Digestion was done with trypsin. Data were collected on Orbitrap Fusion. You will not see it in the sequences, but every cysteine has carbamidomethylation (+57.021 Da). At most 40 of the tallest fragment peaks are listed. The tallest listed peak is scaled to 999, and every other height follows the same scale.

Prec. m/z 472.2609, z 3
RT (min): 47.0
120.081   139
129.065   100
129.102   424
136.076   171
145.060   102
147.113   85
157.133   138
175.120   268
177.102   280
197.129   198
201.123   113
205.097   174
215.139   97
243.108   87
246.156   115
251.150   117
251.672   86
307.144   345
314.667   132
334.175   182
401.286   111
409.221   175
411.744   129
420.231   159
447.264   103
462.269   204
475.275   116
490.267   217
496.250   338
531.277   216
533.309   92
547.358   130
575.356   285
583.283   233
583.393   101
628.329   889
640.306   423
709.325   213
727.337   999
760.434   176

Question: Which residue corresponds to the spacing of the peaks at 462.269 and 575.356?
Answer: The gap comes to 113.087. The residue that fits is leucine or isoleucine (L/I), residue mass 113.084.

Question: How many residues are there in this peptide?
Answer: Residues: 13.

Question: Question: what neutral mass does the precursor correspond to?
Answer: In daltons, 1413.761, from (m/z − 1.00728) × 3.

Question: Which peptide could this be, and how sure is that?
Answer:
1. LKGYLISGSSYAR 0.99

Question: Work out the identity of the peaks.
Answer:
| m/z | ion |
|---|---|
| 136.076 | Y immonium |
| 175.120 | y1 |
| 246.156 | y2 |
| 334.175 | int(GYL) |
| 409.221 | y3 |
| 447.264 | int(GYLI) |
| 462.269 | b4 |
| 496.250 | y4 |
| 547.358 | a5 |
| 575.356 | b5 |
| 583.283 | y5 |
| 640.306 | y6 |
| 709.325 | y7-H2O |
| 727.337 | y7 |

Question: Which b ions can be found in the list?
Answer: b4 and b5.

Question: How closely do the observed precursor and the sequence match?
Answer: The calculated m/z comes out at 472.2611, for an error of -0.5 ppm.

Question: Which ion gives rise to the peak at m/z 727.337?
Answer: m/z 727.337 is due to y7, that is, the last 7 residues (SGSSYAR), charge 1+.